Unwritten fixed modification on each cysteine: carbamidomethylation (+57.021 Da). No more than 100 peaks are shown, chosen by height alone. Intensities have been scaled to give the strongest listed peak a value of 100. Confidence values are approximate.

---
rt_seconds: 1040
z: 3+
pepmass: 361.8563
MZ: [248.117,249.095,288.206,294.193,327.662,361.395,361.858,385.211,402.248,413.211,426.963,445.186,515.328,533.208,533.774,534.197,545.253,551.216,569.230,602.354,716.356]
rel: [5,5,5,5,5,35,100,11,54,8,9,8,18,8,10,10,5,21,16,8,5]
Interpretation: QHSESLNIR
ID confidence: very strong, 99%
Competing matches: nothing close
PTMs: none
Molecular formula: C44H74N16O16
Mass error: +0.2 ppm
Backbone bonds with an ion: 4 of 8
Protein: Intercellular adhesion molecule 2 (Icam2, P35330)
Position in protein: 99-107
Organism: Mus musculus
Precursor neutral mass: 1082.547 Da
Stretches of unproven order: Q1-E4, I8-R9
Identified fragments: 248.12 b(2)-H2O, 249.10 b(2)-NH3, 288.21 y(2), 385.21 y(3)-NH3, 402.25 y(3), 515.33 y(4), 551.22 b(5)-H2O, 569.23 b(5), 602.35 y(5)

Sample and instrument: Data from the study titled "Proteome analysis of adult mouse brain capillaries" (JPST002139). In terms of species, the sample is from Mus musculus. The study sets up a method to isolate brain capillaries from a single mouse brain for proteomic analysis of the blood-brain barrier. This deposit holds the adult mouse data: brain capillary fractions and whole brain lysates, later compared with neonatal capillary fractions. Recorded for this sample: time: adult. Enzyme: trypsin. Which instrument? TripleTOF 5600.